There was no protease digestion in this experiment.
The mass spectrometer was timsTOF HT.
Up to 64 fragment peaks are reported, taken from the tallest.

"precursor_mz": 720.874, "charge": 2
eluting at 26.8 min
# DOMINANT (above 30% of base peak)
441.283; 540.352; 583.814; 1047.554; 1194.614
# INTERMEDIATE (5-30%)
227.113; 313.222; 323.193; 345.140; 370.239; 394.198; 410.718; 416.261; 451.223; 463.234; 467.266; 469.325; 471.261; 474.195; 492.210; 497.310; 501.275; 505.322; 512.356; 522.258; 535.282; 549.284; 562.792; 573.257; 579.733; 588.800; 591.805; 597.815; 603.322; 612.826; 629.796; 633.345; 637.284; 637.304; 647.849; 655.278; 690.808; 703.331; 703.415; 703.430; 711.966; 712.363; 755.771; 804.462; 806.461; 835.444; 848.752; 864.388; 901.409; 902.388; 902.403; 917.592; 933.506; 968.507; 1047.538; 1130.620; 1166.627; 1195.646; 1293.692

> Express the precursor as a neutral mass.
1439.733 Da = 2 × (m/z − 1.00728).

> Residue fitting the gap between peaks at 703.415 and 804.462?
Gap of 101.047 observed, consistent with residue mass 101.048 for threonine (T).

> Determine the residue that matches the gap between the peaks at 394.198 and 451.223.
The gap amounts to 57.025; the matching residue is glycine (G) at residue mass 57.021.

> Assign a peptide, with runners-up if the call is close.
{"AKLGAVYTEGGFVE": "99%"}

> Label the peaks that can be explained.
313.222 → b3
345.140 → int. TEGG
370.239 → b4
394.198 → y3
441.283 → b5
451.223 → y4
512.356 → a6
540.352 → b6
588.800 → b12-H2O(2+)
597.815 → b12(2+)
637.284 → y6
703.415 → b7
712.363 → prec-NH3(2+)
804.462 → b8
901.409 → y8
933.506 → b9
1047.554 → b11
1166.627 → a12
1194.614 → b12
1293.692 → b13

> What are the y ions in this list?
y3, y4, y6 and y8.

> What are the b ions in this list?
b3, b4, b5, b6, b7, b8, b9, b11, b12 and b13.

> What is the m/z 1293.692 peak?
The signal at m/z 1293.692 corresponds to b13, namely the first 13 residues (AKLGAVYTEGGFV), charge 1+.

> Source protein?
Bile salt-activated lipase (Cel, Q64285), residues 21 to 34.